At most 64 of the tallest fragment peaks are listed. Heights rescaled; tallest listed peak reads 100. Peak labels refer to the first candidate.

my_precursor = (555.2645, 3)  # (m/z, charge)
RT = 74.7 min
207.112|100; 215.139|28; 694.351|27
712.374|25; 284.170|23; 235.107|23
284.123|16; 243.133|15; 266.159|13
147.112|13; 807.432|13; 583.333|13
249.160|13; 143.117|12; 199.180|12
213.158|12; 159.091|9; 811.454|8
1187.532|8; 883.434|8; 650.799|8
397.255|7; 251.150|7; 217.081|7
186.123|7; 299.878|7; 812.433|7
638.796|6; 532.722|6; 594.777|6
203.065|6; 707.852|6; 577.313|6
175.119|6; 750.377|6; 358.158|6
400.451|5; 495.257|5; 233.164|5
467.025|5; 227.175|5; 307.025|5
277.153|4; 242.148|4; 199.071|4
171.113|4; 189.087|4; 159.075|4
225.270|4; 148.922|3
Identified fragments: {"y_1 +K": 147.11, "y_2 +H": 284.17, "y_3 +L": 397.26, "y_4 +W": 583.33, "y_5 +E": 712.37, "b_2 +AY": 235.11, "y_2-H2O": 266.16, "a_2": 207.11, "int(DT-CO)": 189.09, "int(DT-H2O)": 199.07, "int(LE-CO)": 215.14, "int(DT)": 217.08, "int(LE)": 243.13, "int(YL-CO)": 249.16, "int(LH)": 251.15, "int(YL)": 277.15, "int(LED)": 358.16, "W immonium": 159.09}
Best match: AYLEDTC(cam)VEWLHK 99%
Modifications: carbamidomethylation on C7
Elemental formula: C75H110N18O23S
Monoisotopic mass: 1662.7712 Da
Explained intensity: 57%
Backbone bonds with an ion: 6 of 12
Protein match: HLA class I histocompatibility antigen, alpha chain E (HLA-E, P13747)
Residues: 179-191
Species: Homo sapiens
Neutral mass: 1662.772 Da
Order not shown by the fragments: A1-Y2, L3-V8

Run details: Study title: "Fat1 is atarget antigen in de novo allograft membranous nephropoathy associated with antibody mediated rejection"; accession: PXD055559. Source organism: Homo sapiens. The study searched for the target antigen of PLA2R-negative de novo membranous nephropathy in kidney allografts by laser microdissection of glomeruli and mass spectrometry. Glomeruli from de novo membranous nephropathy cases with concurrent antibody-mediated rejection were analysed. The sample: material: kidney allograft glomeruli (laser-microdissected, FFPE). Digestion of the proteins employed trypsin. Instrument: Q Exactive.